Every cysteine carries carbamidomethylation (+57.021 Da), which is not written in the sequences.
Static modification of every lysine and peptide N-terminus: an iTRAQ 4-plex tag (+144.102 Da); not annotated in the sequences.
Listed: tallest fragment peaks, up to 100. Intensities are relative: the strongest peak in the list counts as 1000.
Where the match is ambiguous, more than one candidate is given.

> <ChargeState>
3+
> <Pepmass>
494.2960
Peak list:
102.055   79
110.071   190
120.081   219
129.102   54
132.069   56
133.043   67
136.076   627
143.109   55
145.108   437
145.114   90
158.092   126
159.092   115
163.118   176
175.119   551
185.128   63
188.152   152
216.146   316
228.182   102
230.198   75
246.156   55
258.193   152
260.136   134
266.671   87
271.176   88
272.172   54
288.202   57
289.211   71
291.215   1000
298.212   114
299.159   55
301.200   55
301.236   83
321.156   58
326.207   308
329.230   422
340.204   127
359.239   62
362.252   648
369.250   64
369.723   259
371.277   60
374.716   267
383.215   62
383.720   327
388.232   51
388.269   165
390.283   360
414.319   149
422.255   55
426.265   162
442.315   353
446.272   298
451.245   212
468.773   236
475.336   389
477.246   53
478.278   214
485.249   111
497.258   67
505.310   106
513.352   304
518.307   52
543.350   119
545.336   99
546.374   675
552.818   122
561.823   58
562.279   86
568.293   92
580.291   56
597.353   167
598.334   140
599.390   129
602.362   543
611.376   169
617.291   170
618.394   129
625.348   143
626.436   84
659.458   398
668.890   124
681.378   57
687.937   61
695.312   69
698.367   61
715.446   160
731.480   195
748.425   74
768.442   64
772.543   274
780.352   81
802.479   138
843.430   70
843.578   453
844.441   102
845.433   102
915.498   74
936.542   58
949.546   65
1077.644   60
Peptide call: DKFSLGVSALR
Est. probability: 0.99
Calculated mass: 1479.8653 Da | Error: +0.6 ppm | Explained intensity: 26% | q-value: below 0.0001 | Observed mass: 1479.866 Da | Order not shown by the fragments: none
What each peak is: [(120.081, "Imm-F"), (145.108, "intact tag"), (158.092, "y1-17"), (175.119, "y1"), (260.136, "b1"), (266.671, "b2^2+"), (271.176, "y2-17"), (288.202, "y2"), (340.204, "b3^2+"), (359.239, "y3"), (374.716, "b4-18^2+"), (383.720, "b4^2+"), (446.272, "y4"), (468.773, "b6^2+"), (518.307, "b7^2+"), (545.336, "y5"), (552.818, "b8-18^2+"), (561.823, "b8^2+"), (602.362, "y6"), (611.376, "y10^2+"), (715.446, "y7"), (748.425, "b4-18"), (802.479, "y8"), (936.542, "b6"), (949.546, "y9")]

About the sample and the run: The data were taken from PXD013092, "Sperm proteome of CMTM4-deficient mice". The sample analysed here came from Mus musculus. Sample details: material: sperm; itraq mix: Cmtm4 knockout and wild type. Proteins were cut into peptides with trypsin. Data acquired on Q Exactive.